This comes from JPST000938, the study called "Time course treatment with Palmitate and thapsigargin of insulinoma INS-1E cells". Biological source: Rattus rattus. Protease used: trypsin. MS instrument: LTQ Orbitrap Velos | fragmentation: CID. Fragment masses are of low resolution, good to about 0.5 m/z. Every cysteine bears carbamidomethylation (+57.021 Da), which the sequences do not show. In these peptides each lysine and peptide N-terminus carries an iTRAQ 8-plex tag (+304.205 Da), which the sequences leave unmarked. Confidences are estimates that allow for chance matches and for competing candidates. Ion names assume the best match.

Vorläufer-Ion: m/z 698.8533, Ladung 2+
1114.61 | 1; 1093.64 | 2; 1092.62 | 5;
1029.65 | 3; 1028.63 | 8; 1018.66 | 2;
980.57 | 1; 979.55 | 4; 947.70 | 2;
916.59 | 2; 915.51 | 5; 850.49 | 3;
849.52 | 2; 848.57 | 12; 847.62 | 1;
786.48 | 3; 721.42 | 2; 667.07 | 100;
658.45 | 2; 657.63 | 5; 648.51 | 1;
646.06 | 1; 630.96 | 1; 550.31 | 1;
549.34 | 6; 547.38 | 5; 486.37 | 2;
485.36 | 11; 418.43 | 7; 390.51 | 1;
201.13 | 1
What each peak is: b1 = 418.43, b2 = 547.38, y5 = 549.34, y5 M+1 = 550.31, a3 = 648.51, y7 = 721.42, b5 = 848.57, b5 M+1 = 849.52, y8 = 850.49, b6 = 947.70, y9 = 979.55, y9 M+1 = 980.57, b7 = 1018.66
Call: LEEGDVAM(ox)GR
Confidence: very high
Modifications: oxidation on M8; Calculated monoisotopic mass: 1395.6971 Da; Share of listed intensity explained: 24%; Bond coverage: 6 of 9; Source protein: Protein RRP5 homolog (Pdcd11, D3ZNI3); Position in protein: 1233-1242; Neutral mass: 1395.692 Da; Order not shown by the fragments: G4-D5, M8-R10